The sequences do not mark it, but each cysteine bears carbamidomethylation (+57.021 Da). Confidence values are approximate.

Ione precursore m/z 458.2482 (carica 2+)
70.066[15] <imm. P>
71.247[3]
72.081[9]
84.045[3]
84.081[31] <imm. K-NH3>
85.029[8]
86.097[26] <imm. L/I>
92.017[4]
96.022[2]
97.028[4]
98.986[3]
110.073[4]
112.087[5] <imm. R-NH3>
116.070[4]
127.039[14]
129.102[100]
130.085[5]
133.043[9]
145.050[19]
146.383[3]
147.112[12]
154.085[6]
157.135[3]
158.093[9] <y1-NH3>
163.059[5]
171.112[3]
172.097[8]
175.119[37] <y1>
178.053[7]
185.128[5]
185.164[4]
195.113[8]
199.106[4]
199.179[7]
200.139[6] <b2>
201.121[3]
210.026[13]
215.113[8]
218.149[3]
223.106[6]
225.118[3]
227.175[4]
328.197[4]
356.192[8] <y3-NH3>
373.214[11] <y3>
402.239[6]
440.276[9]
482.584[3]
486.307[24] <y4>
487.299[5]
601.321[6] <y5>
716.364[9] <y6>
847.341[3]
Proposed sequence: AKDDLPTR [very strong, 98%]
Mods: none; Elemental formula: C38H66N12O14; Mass error: -0.3 ppm; Share of listed intensity explained: 36%; Bonds covered: 5 of 7; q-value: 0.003; Species: Mus musculus; Observed mass: 914.482 Da; Order not fixed by the main ion series: A1-K2, P6-T7

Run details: The analysed material came from Mus musculus. Conditions of this sample: material: cerebral cortex; genotype: 14-3-3θ S232A knock-in; sex: female; time: 3 months of age; extract: anti-14-3-3θ immunoprecipitation. Cleaved with trypsin. Spectra from LTQ Orbitrap Velos, fragmentation method HCD.